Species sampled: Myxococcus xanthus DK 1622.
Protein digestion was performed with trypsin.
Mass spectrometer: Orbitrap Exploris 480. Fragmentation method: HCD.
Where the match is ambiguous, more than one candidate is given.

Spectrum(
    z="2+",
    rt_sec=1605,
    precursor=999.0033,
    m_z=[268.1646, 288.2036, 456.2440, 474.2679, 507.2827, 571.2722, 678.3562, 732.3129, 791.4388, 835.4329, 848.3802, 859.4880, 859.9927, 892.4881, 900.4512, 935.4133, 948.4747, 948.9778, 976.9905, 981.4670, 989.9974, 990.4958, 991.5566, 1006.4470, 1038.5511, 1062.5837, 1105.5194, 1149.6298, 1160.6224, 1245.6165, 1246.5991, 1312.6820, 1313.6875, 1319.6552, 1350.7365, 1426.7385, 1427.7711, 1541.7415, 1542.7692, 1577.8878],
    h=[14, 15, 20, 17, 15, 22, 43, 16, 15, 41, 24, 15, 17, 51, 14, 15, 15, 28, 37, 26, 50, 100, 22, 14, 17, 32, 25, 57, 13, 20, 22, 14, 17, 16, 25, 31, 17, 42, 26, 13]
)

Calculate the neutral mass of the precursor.
Multiplying (m/z − 1.00728) by 2 gives a neutral mass of 1995.992 Da.

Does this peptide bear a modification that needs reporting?
No reportable modification.

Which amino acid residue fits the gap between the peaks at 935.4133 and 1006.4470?
It works out to 71.0337, which fits alanine (A) (residue mass 71.0371).

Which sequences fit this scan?
TPEKDNYSAVTIGFGEIR (99%)

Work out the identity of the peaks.
y(2) 288.2036 | y(4) 474.2679 | y(6) 678.3562 | y(7) 791.4388 | y(8) 892.4881 | y(9) 991.5566 | y(10) 1062.5837 | y(11) 1149.6298 | y(12) 1312.6820 | y(13) 1426.7385 | y(14) 1541.7415 | y(15)²⁺ 835.4329 | y(17)²⁺ 948.4747 | b(4) 456.2440 | b(5) 571.2722 | b(7) 848.3802 | b(8) 935.4133 | b(9) 1006.4470 | b(10) 1105.5194 | b(12) 1319.6552 | precursor-H2O²⁺ 989.9974 | precursor-NH3²⁺ 990.4958 | y(17)²⁺ M+1 948.9778 | y(12) M+1 1313.6875